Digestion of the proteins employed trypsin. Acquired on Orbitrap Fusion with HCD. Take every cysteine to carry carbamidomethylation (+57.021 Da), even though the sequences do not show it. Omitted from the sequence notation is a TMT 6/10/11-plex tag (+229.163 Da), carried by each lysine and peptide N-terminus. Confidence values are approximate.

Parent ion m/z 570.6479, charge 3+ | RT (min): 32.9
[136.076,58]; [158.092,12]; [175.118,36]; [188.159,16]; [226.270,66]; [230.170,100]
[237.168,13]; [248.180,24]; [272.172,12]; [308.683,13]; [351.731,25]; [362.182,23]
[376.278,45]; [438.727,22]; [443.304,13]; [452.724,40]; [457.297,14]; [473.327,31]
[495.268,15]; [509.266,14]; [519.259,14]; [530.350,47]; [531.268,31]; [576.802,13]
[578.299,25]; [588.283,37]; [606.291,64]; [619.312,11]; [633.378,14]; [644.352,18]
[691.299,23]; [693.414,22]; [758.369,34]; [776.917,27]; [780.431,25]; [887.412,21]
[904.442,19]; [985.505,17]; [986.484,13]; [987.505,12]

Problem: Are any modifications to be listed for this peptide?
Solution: No, there is none to report.

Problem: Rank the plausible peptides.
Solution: EREMELYGPK (almost certain)

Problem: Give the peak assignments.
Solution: y1 = 376.278 | y2 = 473.327 | y2(2+) = 237.168 | y3 = 530.350 | y4 = 693.414 | b3 = 644.352 | b5 = 904.442 | b5(2+) = 452.724 | b6(2+) = 509.266 | b8(2+) = 619.312 | b4-17 = 758.369 | b5-17 = 887.412 | imm(Y) = 136.076 | tag ion = 230.170

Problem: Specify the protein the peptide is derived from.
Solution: Chromobox protein homolog 8 (CBX8, Q9HC52), residues 61 to 70.

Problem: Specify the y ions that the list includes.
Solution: y1, y2, y3 and y4.